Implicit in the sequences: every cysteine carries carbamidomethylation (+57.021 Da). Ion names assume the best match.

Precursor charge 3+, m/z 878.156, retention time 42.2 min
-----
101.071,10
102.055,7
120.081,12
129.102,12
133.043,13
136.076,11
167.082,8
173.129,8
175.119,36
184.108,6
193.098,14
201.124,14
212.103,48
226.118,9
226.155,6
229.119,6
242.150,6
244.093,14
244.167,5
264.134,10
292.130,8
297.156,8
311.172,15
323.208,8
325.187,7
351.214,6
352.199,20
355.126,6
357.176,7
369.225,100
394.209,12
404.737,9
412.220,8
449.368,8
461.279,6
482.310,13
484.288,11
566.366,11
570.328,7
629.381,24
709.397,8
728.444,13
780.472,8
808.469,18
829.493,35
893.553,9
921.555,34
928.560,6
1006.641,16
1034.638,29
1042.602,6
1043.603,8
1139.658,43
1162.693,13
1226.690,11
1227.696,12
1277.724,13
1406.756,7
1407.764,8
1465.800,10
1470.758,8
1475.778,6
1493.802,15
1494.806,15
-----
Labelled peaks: [(175.119, "y_1"), (369.225, "y_3"), (482.310, "y_4"), (629.381, "y_5"), (728.444, "y_6"), (829.493, "y_7"), (928.560, "y_8"), (1042.602, "y_9"), (1139.658, "y_10"), (570.328, "y_10++"), (1226.690, "y_11"), (1470.758, "y_13"), (229.119, "b_2"), (484.288, "b_4"), (709.397, "b_6"), (808.469, "b_7"), (404.737, "b_7++"), (921.555, "b_8"), (461.279, "b_8++"), (1034.638, "b_9"), (1162.693, "b_10"), (1277.724, "b_11"), (1406.756, "b_12"), (1493.802, "b_13"), (351.214, "y_3-H2O"), (352.199, "y_3-NH3"), (1475.778, "b_13-H2O"), (201.124, "a_2"), (780.472, "a_7"), (893.553, "a_8"), (1006.641, "a_9"), (1465.800, "a_13"), (184.108, "int. PN-CO"), (212.103, "int. PN"), (226.118, "int. PQ"), (242.150, "int. IQ"), (244.093, "int. QD"), (311.172, "int. PNV"), (325.187, "int. PQV"), (357.176, "int. IQD"), (412.220, "int. PNVT"), (101.071, "Imm-Q"), (102.055, "Imm-E"), (120.081, "Imm-F"), (1227.696, "y_11 isotope"), (1407.764, "b_12 isotope"), (1494.806, "b_13 isotope")]
Possible peptides:
1. VEVRPQVLIQDESPNVTVFIPPR, probability 0.99
PTMs: none
Chemical formula: C119H194N32O35
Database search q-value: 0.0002
Neutral mass: 2631.446 Da
Residues whose order the peaks leave open: V1-E2, V3-R4, P5-Q6

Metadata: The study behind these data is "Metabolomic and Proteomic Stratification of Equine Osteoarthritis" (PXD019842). The biological material was derived from Equus caballus. The sample: material: synovial fluid; extract: native (no depletion). Digestion of the proteins employed trypsin. Tandem mass spectra were obtained on Q Exactive.